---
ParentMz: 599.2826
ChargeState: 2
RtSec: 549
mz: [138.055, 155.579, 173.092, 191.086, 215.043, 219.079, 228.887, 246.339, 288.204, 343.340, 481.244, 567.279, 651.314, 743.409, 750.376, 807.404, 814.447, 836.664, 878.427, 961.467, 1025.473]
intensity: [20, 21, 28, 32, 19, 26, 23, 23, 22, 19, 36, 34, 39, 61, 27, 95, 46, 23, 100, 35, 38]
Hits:
#1 TAM[+15.9949]AGVM[+15.9949]SEIR [99%]
PTMs: oxidation on M3 and oxidation on M7
Chemical formula: C47H84N14O18S2
Theoretical neutral mass: 1196.5529 Da
Backbone bonds with an ion: 6 of 10
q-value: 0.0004
Taxon: Eubacterium maltosivorans
Neutral mass: 1196.551 Da
Order not shown by the fragments: T1-A2, M7-E9, I10-R11
Annotated peaks: b2 173.092 | internal AM[+15.9949]-CO 191.086 | internal AM[+15.9949] 219.079 | y2 288.204 | y5 651.314 | y7-CH4SO 743.409 | y6 750.376 | y7 807.404 | y8-CH4SO 814.447 | y8 878.427 | y9 1025.473

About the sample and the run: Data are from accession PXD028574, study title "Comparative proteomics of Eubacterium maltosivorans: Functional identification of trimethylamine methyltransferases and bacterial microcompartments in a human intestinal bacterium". Derived from Eubacterium maltosivorans. Eubacterium maltosivorans, a human gut bacterium, was grown on different quaternary amines (carnitine, choline, betaine) and a further condition to identify proteins such as trimethylamine methyltransferases and bacterial microcompartment proteins involved in their degradation. Each condition was done in two biological replicates and analysed by shotgun proteomics. Sample details: material: cells; medium: basal medium with 2.5 g/L peptone and 2.5 g/L yeast extract; time: late exponential phase. Digested with trypsin. The mass spectrometer used was Orbitrap Exploris 480, with HCD as the fragmentation method.